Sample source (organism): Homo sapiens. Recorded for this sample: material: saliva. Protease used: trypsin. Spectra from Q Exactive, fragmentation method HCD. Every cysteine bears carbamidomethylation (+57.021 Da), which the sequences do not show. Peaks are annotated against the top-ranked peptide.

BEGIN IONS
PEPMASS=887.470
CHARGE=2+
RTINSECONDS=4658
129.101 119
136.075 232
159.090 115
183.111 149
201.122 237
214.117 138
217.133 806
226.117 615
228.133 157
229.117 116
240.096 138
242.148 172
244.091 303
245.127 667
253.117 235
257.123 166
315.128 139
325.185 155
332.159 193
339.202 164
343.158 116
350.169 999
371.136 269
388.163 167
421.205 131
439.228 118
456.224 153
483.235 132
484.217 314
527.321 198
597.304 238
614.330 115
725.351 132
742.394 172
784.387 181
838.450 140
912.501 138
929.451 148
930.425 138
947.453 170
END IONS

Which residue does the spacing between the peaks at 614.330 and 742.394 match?
A residue mass of 128.059, that of glutamine (Q), matches the observed gap of 128.064.

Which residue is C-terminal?
Serine, S.

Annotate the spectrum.
- y2 +FS, 253.117
- y3 +P, 350.169
- y4 +A, 421.205
- b2 +QQ, 257.123
- b3 +M, 388.163
- b5 +IL, 614.330
- b6 +Q, 742.394
- b8 +IG, 912.501
- y3-H2O, 332.159
- b2-NH3, 240.096
- b3-NH3, 371.136
- b4-H2O, 483.235
- b4-NH3, 484.217
- b5-NH3, 597.304
- b7-NH3, 838.450
- internal VN, 214.117
- internal PF-CO, 217.133
- internal LQ, 242.148
- internal NE, 244.091
- internal PF, 245.127
- internal NEA, 315.128
- internal VNE, 343.158

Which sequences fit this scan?
1) QQMILQIGVVNEAPFS 90%

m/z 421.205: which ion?
At m/z 421.205 the ion is y4, which denotes the last 4 residues (APFS), charge 1+.

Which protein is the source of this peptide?
Desmocollin-2 (DSC2, Q02487), residues 429 to 444.

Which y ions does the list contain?
y2, y3 and y4.